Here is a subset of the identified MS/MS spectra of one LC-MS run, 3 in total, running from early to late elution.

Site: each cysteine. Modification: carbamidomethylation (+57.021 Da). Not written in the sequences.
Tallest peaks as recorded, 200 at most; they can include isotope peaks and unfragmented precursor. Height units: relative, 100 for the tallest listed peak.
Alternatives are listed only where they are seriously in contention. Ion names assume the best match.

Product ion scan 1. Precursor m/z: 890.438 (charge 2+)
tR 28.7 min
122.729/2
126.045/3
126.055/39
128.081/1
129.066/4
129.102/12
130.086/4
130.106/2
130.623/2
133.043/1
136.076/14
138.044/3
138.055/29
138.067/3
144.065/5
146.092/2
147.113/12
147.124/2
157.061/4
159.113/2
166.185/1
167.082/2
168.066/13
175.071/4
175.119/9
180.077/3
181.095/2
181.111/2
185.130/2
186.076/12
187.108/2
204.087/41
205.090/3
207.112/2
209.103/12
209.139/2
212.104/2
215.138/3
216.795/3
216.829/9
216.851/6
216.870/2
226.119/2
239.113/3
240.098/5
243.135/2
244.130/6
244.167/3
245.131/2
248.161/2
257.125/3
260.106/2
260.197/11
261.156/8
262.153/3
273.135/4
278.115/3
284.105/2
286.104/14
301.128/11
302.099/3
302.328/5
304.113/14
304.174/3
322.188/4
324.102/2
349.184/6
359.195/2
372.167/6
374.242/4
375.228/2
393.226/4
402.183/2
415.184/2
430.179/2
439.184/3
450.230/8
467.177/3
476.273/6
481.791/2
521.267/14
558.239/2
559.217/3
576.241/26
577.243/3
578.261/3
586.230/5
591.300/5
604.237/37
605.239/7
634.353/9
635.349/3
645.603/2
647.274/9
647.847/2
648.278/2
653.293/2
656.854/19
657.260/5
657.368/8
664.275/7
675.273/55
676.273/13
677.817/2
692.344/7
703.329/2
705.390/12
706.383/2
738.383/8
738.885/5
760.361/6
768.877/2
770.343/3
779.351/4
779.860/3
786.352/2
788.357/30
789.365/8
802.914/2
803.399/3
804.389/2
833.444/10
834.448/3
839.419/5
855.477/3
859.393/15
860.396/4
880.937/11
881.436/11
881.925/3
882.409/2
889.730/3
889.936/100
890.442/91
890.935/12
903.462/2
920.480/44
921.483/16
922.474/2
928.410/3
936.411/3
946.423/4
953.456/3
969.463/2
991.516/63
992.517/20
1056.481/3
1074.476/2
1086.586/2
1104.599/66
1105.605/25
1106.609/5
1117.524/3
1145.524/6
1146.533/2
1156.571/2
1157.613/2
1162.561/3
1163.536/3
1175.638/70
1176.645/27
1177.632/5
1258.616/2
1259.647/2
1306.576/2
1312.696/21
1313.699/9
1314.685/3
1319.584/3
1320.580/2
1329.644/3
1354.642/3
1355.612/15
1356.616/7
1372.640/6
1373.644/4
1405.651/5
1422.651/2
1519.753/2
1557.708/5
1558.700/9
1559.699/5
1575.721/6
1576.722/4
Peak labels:
- 136.076: immonium Y
- 157.061: b2-H2O
- 175.071: b2
- 175.119: y1
- 185.130: int(AL)
- 209.103: int(HA)
- 262.153: y2
- 273.135: int(YH-CO)
- 286.104: b3-H2O
- 301.128: int(YH)
- 304.113: b3
- 322.188: int(HAL)
- 349.184: y3
- 372.167: int(YHA)
- 393.226: int(HALA)
- 439.184: a4
- 450.230: y4
- 467.177: b4
- 521.267: y5
- 576.241: a5
- 577.243: a5 isotope
- 586.230: b5-H2O
- 604.237: b5
- 605.239: b5 isotope
- 634.353: y6
- 647.274: a6
- 647.847: y13-H2O++
- 648.278: a6 isotope
- 656.854: y13++
- 657.260: b6-H2O
- 675.273: b6
- 676.273: b6 isotope
- 705.390: y7
- 738.383: y14++
- 738.885: y14++ isotope
- 760.361: a7
- 770.343: b7-H2O
- 788.357: b7
- 789.365: b7 isotope
- 833.444: y8
- 834.448: y8 isotope
- 859.393: b8
- 860.396: b8 isotope
- 880.937: parent-H2O++
- 881.436: parent-H2O++ isotope
- 889.936: parent++
- 890.442: parent++ isotope
- 920.480: y9
- 921.483: y9 isotope
- 928.410: b9-H2O
- 946.423: b9
- 991.516: y10
- 992.517: y10 isotope
- 1056.481: b10-H2O
- 1074.476: b10
- 1086.586: y11-H2O
- 1104.599: y11
- 1105.605: y11 isotope
- 1106.609: y11 2nd isotope
- 1117.524: a11
- 1145.524: b11
- 1146.533: b11 isotope
- 1175.638: y12
- 1176.645: y12 isotope
- 1258.616: b12
- 1312.696: y13
- 1313.699: y13 isotope
- 1329.644: b13
Candidates:
* SSEYHALASQALATSSR as its M+1 isotope (99%)

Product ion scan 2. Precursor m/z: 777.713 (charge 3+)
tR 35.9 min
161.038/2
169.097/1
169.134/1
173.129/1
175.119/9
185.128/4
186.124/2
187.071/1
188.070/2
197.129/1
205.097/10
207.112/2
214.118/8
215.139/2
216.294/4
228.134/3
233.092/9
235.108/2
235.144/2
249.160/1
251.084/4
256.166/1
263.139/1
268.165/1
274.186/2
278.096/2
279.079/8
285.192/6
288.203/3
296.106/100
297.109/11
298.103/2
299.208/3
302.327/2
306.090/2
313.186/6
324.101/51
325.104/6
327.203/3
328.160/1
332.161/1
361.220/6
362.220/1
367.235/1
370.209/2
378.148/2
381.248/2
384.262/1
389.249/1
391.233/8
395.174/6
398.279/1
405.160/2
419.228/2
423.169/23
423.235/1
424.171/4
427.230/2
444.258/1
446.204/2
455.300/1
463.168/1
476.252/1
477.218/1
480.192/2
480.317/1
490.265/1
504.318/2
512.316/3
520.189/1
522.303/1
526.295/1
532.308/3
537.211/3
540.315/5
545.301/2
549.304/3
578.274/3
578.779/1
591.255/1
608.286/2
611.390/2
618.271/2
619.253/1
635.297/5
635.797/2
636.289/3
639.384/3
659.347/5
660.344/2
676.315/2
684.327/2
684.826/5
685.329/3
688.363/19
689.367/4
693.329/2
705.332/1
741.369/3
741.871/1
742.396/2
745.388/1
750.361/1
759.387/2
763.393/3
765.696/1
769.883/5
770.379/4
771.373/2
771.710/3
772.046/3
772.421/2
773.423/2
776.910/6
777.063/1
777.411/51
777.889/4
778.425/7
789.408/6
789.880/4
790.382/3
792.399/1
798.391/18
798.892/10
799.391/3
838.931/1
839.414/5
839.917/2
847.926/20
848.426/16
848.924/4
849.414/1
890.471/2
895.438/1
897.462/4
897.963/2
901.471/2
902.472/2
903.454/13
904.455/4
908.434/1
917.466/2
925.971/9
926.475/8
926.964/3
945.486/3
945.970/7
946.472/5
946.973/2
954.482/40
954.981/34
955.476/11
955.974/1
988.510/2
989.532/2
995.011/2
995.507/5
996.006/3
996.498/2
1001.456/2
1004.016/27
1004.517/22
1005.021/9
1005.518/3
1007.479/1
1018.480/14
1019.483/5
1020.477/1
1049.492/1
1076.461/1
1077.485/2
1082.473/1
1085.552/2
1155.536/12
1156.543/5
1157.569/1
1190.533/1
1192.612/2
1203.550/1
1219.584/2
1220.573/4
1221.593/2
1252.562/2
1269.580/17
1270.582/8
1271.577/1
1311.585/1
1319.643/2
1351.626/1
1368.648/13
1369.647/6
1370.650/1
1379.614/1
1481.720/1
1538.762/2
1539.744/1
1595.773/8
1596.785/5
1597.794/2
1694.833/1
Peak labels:
- 175.119: y1
- 186.124: int(VN-CO)
- 214.118: int(VN)
- 228.134: int(GGI)
- 235.144: int(YV-CO)
- 256.166: int(GVV)
- 263.139: int(YV)
- 274.186: y2
- 296.106: a2
- 297.109: a2 isotope
- 306.090: b2-H2O
- 313.186: int(VGGV)
- 324.101: b2
- 325.104: b2 isotope
- 327.203: int(IVN)
- 361.220: y3
- 362.220: y3 isotope
- 395.174: a3
- 405.160: b3-H2O
- 423.169: b3
- 424.171: b3 isotope
- 480.192: b4
- 490.265: y4
- 537.211: b5
- 578.274: y10++
- 578.779: y10++ isotope
- 608.286: a6
- 618.271: b6-H2O
- 635.297: y11++
- 635.797: y11++ isotope
- 636.289: b6
- 676.315: y12-NH3++
- 684.826: y12++
- 685.329: y12++ isotope
- 688.363: y6
- 689.367: y6 isotope
- 705.332: b14-H2O++
- 741.369: y13++
- 741.871: y13++ isotope
- 769.883: y14++
- 770.379: y14++ isotope
- 789.408: y7
- 789.880: y15-NH3++
- 790.382: y15-NH3++ isotope
- 798.391: y15++
- 798.892: y15++ isotope
- 799.391: y15++ 2nd isotope
- 838.931: y16-H2O++
- 839.414: y16-NH3++
- 839.917: y16-NH3++ isotope
- 847.926: y16++
- 848.426: y16++ isotope
- 848.924: y16++ 2nd isotope
- 897.462: y17++
- 897.963: y17++ isotope
- 903.454: y8
- 904.455: y8 isotope
- 917.466: y18-NH3++
- 925.971: y18++
- 926.475: y18++ isotope
- 945.486: y19-H2O++
- 945.970: y19-NH3++
- 946.472: y19-NH3++ isotope
- 946.973: y19-NH3++ 2nd isotope
- 954.482: y19++
- 954.981: y19++ isotope
- 955.476: y19++ 2nd isotope
- 955.974: y19++ 3rd isotope
- 995.011: y20-H2O++
- 995.507: y20-NH3++
- 996.006: y20-NH3++ isotope
- 1001.456: y9-NH3
- 1004.016: y20++
- 1004.517: y20++ isotope
- 1005.021: y20++ 2nd isotope
- 1005.518: y20++ 3rd isotope
- 1018.480: y9
- 1019.483: y9 isotope
- 1085.552: y21++
- 1155.536: y10
- 1156.543: y10 isotope
- 1157.569: b12-H2O
- 1252.562: y11-NH3
- 1269.580: y11
- 1270.582: y11 isotope
- 1271.577: y11 2nd isotope
- 1351.626: y12-NH3
- 1368.648: y12
- 1369.647: y12 isotope
- 1370.650: y12 2nd isotope
- 1481.720: y13
- 1538.762: y14
- 1595.773: y15
- 1596.785: y15 isotope
- 1597.794: y15 2nd isotope
- 1694.833: y16
Candidates:
* CYVGGVVGGIVNHDNTPTESVR as its M+1 isotope (99%)

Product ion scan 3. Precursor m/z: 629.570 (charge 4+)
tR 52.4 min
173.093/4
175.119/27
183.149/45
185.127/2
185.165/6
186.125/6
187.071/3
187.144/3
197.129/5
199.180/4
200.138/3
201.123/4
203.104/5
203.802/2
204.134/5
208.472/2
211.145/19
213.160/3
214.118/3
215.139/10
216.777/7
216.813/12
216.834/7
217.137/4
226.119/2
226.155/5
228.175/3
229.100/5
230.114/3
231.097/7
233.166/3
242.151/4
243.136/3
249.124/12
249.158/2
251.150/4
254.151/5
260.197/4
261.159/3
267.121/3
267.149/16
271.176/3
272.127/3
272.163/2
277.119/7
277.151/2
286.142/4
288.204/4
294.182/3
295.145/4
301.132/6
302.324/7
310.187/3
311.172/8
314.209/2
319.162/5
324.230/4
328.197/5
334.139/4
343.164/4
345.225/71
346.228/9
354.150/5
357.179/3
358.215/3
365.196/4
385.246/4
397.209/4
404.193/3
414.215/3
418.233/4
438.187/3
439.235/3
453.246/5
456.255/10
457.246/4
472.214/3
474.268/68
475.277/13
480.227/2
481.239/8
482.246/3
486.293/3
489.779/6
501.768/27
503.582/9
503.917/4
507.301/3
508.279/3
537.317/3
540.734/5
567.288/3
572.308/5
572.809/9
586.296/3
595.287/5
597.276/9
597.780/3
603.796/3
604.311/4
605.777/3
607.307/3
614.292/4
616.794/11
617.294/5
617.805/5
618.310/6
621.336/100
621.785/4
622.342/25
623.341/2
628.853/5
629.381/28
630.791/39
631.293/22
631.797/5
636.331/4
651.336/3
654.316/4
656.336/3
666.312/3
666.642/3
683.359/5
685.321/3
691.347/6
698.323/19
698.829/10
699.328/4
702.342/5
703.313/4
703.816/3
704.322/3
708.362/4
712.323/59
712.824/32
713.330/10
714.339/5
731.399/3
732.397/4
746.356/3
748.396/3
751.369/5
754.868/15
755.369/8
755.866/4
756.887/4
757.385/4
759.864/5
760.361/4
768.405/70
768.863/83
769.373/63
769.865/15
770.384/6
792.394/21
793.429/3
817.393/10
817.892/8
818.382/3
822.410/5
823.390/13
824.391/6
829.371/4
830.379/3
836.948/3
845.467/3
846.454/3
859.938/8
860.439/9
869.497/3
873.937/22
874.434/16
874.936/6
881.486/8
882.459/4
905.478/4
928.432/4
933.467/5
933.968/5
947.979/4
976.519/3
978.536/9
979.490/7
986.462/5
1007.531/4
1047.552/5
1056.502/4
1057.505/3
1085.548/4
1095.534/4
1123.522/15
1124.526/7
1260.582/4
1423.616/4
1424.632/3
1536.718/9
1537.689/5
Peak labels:
- 175.119: y1
- 183.149: int(LP-CO)
- 187.071: int(EG)
- 203.104: a2
- 211.145: int(LP)
- 215.139: int(EL-CO)
- 231.097: b2
- 233.166: int(LF-CO)
- 243.136: int(EL)
- 249.124: int(FE-CO)
- 251.150: int(LH)
- 261.159: int(LF)
- 267.149: int(FF-CO)
- 271.176: y2-NH3
- 277.119: int(FE)
- 288.204: y2
- 295.145: int(FF)
- 301.132: int(YH)
- 311.172: y5++
- 324.230: int(LPL)
- 328.197: y3-NH3
- 334.139: int(FEG)
- 343.164: int(NLD)
- 345.225: y3
- 346.228: y3 isotope
- 358.215: int(PLF)
- 365.196: int(LHN)
- 414.215: int(HYL)
- 438.187: int(YHH)
- 453.246: a4
- 456.255: y4-H2O
- 457.246: y4-NH3
- 474.268: y4
- 481.239: b4
- 482.246: b4 isotope
- 489.779: y8++
- 537.317: y9-H2O++
- 567.288: a5
- 595.287: b5
- 604.311: y5-NH3
- 621.336: y5
- 621.785: b10-H2O++
- 622.342: y5 isotope
- 623.341: y5 2nd isotope
- 691.347: b6-NH3
- 703.313: b11-H2O++
- 703.816: b11-H2O++ isotope
- 704.322: b11-H2O++ 2nd isotope
- 708.362: b6
- 712.323: b11++
- 712.824: b11++ isotope
- 713.330: b11++ 2nd isotope
- 751.369: y6-NH3
- 759.864: b12-H2O++
- 760.361: b12-H2O++ isotope
- 768.405: y6
- 768.863: b12++
- 817.393: b13++
- 817.892: b13++ isotope
- 823.390: b7
- 824.391: b7 isotope
- 846.454: y13++
- 873.937: b14++
- 874.434: b14++ isotope
- 874.936: b14++ 2nd isotope
- 881.486: y7
- 978.536: y8
- 986.462: b8
- 1123.522: b9
- 1124.526: b9 isotope
- 1260.582: b10
- 1423.616: b11
- 1536.718: b12
Candidates:
* TELHNLDYHHYLPLFFEGLR as its M+1 isotope (99%)

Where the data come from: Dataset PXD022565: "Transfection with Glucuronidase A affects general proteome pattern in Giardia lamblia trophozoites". In terms of species, the sample is from Giardia duodenalis assemblage B. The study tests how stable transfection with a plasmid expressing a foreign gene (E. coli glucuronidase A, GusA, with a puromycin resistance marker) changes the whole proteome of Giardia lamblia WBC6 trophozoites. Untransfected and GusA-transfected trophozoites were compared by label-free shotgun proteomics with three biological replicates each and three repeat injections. Recorded for this sample: strain: WBC6; material: trophozoites; genotype: wild type (untransfected); medium: modified TYI-S-33. Protease used: trypsin. Fragment spectra were generated by HCD and measured on Q Exactive HF.